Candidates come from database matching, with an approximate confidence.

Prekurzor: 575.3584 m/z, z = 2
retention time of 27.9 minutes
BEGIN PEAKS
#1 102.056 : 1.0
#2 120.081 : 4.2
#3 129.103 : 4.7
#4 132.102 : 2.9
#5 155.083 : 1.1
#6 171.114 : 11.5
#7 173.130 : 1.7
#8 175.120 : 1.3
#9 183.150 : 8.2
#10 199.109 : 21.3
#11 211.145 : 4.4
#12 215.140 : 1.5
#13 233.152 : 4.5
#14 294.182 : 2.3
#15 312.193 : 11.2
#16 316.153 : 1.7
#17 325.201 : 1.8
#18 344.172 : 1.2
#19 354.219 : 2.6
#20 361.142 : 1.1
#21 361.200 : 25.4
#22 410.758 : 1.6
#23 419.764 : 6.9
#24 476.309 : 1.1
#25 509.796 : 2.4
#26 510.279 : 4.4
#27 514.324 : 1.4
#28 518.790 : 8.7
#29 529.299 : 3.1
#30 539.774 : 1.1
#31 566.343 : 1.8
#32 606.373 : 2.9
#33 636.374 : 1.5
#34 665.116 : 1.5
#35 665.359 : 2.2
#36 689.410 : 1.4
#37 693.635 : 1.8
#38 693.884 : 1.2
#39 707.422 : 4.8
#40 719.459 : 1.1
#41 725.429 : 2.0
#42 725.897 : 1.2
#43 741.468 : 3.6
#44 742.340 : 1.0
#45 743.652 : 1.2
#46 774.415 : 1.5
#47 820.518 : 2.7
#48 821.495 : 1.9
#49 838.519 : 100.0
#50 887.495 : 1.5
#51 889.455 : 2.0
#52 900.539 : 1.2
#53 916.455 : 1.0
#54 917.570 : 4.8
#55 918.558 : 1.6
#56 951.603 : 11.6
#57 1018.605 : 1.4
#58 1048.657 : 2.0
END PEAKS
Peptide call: TPIPARPALTL (confidence 90%); else TPIPARAPLTL (confidence 10%)
Elemental formula: C53H92N14O14 | Precursor error: +9.1 ppm | Intensity explained: 70% | Bond coverage: 7 of 10 | Protein match: Iron only hydrogenase large subunit, C-terminal domain (SAMN02745219_01256, A0A1M6EN10) | Protein positions: 343-353
Labelled peaks for the leading candidate:
y1: 132.102
a2: 171.114
int PI-CO: 183.150
b2: 199.109
int PI: 211.145
y2-H2O: 215.140
y2: 233.152
b3-H2O: 294.182
b3: 312.193
int PAR: 325.201
y8-H2O^2: 410.758
y8^2: 419.764
y9^2: 476.309
y5: 514.324
prec-H2O^2: 566.343
int PARPAL: 606.373
b6: 636.374
y7: 741.468
y8-H2O: 820.518
y8-NH3: 821.495
y8: 838.519
b9-NH3: 900.539
b9: 917.570
y9: 951.603
b10: 1018.605
y10: 1048.657

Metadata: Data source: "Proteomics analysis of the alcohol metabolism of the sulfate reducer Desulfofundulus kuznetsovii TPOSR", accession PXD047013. The origin of the sample is Desulfofundulus sp. TPOSR. Sample details: strain: TPOSR (DSM 110707); genome: GCF_011393055.1; material: cells; treatment: methanol (20 mM) as electron donor; time: mid-exponential phase. Digest: trypsin. Data were collected with HCD fragmentation on Orbitrap Exploris 480.